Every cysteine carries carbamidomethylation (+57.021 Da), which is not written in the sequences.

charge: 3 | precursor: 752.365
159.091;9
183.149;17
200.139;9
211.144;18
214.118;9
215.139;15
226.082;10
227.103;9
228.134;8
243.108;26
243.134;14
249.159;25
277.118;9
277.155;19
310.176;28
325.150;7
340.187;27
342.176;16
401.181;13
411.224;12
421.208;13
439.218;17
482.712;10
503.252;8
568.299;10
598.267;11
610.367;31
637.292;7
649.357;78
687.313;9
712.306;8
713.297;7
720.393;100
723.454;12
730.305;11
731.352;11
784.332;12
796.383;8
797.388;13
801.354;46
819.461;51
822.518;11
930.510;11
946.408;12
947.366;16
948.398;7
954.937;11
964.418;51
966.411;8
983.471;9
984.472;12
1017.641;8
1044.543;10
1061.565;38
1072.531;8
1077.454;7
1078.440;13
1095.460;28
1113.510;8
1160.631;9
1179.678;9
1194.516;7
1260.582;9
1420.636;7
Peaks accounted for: 310.18 is y2 +YK; 439.22 is y3 +E; 649.36 is y5 +PI; 720.39 is y6 +A; 819.46 is y7 +V; 1061.57 is y9 +NQ; 1160.63 is y10 +V; 801.35 is b8; 964.42 is b9 +Y; 1095.46 is b10 +M; 1194.52 is b11 +V; 421.21 is y3-H2O; 1044.54 is y9-NH3; 712.31 is b7-H2O; 713.30 is b7-NH3; 784.33 is b8-NH3; 946.41 is b9-H2O; 1077.45 is b10-H2O; 1078.44 is b10-NH3; 183.15 is int PI-CO; 200.14 is int QV-CO; 211.14 is int PI; 214.12 is int VN; 215.14 is int IE-CO; 228.13 is int QV; 243.11 is int NQ; 243.13 is int IE; 340.19 is int PIE; 342.18 is int VNQ; 411.22 is int APIE; 503.25 is int PIEY
Match: NPGTCSIAYMVNQVAPIEYK
Probability: 99%
Next best: none in contention
Chemical formula: C99H155N25O31S2 | Calculated mass: 2254.0762 Da | Explained intensity: 66% | Bond coverage: 9 of 19 | Taxon: Aquifex aeolicus

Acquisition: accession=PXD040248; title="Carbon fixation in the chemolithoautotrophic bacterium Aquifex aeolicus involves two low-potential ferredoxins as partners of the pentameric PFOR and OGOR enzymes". Source species: Aquifex aeolicus. Recorded for this sample: strain: VF5; material: cells; medium: SME mineral medium with thiosulfate under H2/CO2; time: late exponential phase; extract: total protein extract (5% SDS), S-Trap digestion. The sample was digested using trypsin. Data were collected with HCD fragmentation on Q Exactive.